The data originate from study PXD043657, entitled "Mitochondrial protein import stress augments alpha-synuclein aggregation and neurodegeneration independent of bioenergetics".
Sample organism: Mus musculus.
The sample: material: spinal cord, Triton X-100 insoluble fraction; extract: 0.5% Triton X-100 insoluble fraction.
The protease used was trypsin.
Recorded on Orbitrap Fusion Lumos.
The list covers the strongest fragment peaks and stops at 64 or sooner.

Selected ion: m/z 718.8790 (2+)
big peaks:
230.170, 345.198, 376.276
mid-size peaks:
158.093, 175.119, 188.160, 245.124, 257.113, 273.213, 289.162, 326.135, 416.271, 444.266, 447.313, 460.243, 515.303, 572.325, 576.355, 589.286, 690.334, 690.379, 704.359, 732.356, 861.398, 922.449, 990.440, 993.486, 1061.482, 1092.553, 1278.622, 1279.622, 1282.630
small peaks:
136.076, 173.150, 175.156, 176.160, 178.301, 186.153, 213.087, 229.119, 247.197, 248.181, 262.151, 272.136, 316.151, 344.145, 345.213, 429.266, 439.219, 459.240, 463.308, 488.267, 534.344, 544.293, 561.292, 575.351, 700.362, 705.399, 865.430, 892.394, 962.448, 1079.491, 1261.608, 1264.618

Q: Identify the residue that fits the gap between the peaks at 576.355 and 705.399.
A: The observed gap, 129.044, agrees with the residue mass of glutamate (E), 129.043.

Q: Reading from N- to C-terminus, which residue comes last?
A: Residue: lysine (K).

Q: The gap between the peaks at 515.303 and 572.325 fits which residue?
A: It works out to 57.022, which fits glycine (G) (residue mass 57.021).

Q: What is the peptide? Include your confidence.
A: [TMT6plex]-DVAGC[Carbamidomethyl]EEAK[TMT6plex] (0.99)

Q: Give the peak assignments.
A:
whole tag	230.17
b1	345.20
y1	376.28
a2	416.27
b2	444.27
y2	447.31
b3	515.30
b4	572.33
y3	576.36
a5	704.36
y4	705.40
b5	732.36
b6	861.40
y5	865.43
y6	922.45
a7	962.45
b7	990.44
y7	993.49
b8	1061.48
y8	1092.55

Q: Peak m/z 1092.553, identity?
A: The identity of the m/z 1092.553 peak is y8: the last 8 residues (VAGCEEAK), charge 1+.

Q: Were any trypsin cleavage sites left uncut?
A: No missed cleavages.

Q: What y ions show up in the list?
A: y1, y2, y3, y4, y5, y6, y7 and y8.